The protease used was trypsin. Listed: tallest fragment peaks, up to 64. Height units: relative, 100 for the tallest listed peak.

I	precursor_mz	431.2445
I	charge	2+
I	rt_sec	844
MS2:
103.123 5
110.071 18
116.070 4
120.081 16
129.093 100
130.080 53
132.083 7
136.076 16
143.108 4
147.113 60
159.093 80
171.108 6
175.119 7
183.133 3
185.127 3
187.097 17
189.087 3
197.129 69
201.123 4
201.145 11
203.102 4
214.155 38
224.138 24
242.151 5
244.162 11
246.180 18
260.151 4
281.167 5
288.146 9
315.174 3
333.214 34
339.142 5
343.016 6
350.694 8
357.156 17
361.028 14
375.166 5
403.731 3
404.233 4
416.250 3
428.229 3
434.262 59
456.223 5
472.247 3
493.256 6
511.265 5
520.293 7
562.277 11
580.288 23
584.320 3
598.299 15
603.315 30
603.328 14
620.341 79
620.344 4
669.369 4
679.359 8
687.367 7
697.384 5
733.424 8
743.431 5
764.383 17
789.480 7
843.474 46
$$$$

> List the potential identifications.
QIWTSVK, 0.99

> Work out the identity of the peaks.
y1 (147.11); imm(W) (159.09); TS internal (189.09); a2 (214.16); b2-H2O (224.14); b2 (242.15); y2 (246.18); y3 (333.21); WTS-H2O internal (357.16); WTS internal (375.17); y4-H2O (416.25); b3 (428.23); y4 (434.26); b4-H2O (511.27); b5-H2O (598.30); y5-NH3 (603.32); y5 (620.34); y6 (733.42)

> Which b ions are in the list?
b2 and b3.

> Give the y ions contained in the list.
y1, y2, y3, y4, y5 and y6.

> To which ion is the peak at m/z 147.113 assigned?
You are looking at y1 at m/z 147.113, which corresponds to the last residue (K), charge 1+.

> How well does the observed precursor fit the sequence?
-1.3 ppm, based on a calculated m/z of 431.2451.